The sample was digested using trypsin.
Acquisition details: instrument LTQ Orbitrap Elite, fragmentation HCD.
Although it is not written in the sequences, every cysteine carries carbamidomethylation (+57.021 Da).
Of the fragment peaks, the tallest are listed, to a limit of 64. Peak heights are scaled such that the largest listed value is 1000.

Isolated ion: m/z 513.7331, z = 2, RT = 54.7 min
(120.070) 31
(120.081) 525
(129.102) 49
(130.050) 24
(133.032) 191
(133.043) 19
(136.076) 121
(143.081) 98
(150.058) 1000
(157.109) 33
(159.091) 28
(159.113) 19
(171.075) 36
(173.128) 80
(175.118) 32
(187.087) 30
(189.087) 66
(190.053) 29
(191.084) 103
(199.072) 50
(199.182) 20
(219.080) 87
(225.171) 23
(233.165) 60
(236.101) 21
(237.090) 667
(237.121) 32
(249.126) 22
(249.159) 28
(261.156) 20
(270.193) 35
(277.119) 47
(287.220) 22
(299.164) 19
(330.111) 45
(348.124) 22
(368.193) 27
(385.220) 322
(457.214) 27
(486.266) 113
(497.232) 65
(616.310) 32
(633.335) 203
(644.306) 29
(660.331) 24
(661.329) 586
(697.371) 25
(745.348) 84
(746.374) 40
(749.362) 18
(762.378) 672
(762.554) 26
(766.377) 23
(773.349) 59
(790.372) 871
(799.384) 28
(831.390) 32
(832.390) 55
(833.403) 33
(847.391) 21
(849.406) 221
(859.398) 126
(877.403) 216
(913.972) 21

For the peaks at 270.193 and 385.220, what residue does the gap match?
The two peaks differ by 115.027; this matches aspartate (D), residue mass 115.027.

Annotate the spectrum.
ion	m/z
Imm-F	120.081
y1	150.058
y2-H2O	219.080
y2	237.090
b2	270.193
internal-EF	277.119
y3-H2O	348.124
b3-NH3	368.193
b3	385.220
b4-NH3	497.232
a5	633.335
b5-NH3	644.306
b5	661.329
a6	762.378
b6-NH3	773.349
b6	790.372
a7	849.406
b7-H2O	859.398
b7	877.403

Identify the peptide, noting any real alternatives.
RIDEFESM
ID confidence: 99%
Not ruled out: none in contention

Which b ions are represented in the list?
b2, b3, b5, b6 and b7.